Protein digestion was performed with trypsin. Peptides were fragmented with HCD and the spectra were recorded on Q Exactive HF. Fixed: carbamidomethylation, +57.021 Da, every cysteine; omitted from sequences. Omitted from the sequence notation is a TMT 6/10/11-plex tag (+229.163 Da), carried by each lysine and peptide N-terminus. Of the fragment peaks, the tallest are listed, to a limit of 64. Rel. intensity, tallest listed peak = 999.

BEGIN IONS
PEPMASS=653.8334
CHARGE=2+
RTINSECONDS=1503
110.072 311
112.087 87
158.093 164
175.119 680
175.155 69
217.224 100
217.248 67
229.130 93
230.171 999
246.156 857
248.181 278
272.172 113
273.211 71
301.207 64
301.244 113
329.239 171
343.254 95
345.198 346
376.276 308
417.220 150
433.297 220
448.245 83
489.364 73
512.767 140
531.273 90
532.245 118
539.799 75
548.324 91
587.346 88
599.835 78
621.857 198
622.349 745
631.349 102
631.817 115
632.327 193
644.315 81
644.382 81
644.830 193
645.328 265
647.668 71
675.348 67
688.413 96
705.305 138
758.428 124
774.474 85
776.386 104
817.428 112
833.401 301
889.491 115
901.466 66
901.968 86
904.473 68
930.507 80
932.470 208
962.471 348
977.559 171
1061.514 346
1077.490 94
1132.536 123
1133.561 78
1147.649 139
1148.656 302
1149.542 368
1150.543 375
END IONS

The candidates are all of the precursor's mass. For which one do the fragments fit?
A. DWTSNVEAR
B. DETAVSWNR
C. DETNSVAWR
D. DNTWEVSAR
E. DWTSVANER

Choice A, DWTSNVEAR.

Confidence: confident, 99%
Peak labels: 175.119 y1 +R, 246.156 y2 +A, 675.348 y6, 776.386 y7 +T, 962.471 y8 +W, 345.198 b1 +D, 531.273 b2 +W, 632.327 b3 +T, 833.401 b5 +SN, 932.470 b6 +V, 1061.514 b7 +E, 158.093 y1-17, 229.130 y2-17, 904.473 a6, 644.830 p-18^2, 112.087 imm(R-17), 230.171 intact tag, 645.328 p-18^2 isotope